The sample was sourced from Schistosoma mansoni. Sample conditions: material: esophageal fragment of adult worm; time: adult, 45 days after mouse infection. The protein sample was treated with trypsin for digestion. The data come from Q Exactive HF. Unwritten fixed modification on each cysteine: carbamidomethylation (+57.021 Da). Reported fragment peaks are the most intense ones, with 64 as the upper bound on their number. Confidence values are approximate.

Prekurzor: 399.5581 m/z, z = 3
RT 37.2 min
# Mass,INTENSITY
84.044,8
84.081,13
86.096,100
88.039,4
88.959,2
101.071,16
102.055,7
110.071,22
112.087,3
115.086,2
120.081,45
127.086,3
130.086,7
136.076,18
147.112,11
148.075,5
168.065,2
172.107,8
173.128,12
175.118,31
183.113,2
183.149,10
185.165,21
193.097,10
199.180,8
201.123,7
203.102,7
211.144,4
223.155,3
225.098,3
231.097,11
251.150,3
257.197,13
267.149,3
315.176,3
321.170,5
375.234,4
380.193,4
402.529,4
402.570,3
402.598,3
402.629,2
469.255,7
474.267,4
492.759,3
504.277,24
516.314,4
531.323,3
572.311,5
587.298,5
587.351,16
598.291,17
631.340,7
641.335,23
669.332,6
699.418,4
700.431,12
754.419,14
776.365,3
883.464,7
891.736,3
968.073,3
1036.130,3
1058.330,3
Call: LVTELHELSR
ID confidence: confident
Modifications: none | Molecular formula: C52H89N15O17 | Bonds covered: 7 of 9 | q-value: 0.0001 | Protein: Coiled-coil domain-containing protein 51 (A0A3Q0KGW8) | Organism: Schistosoma mansoni | Measured neutral mass: 1195.652 Da | Order taken from the database: L1-V2, L8-S9
Labelled peaks:
* 86.096 = immonium L/I
* 175.118 = y1
* 504.277 = y4
* 641.335 = y5
* 110.071 = immonium H
* 185.165 = a2
* 754.419 = y6
* 173.128 = VT-CO internal
* 231.097 = TE internal
* 84.044 = immonium E-H2O
* 203.102 = TE-CO internal
* 102.055 = immonium E
* 883.464 = y7
* 201.123 = VT internal
* 321.170 = y5++
* 375.234 = y3
* 380.193 = ELH internal
* 492.759 = y8++
* 223.155 = LH-CO internal
* 251.150 = LH internal
* 112.087 = immonium R-NH3
* 183.113 = VT-H2O internal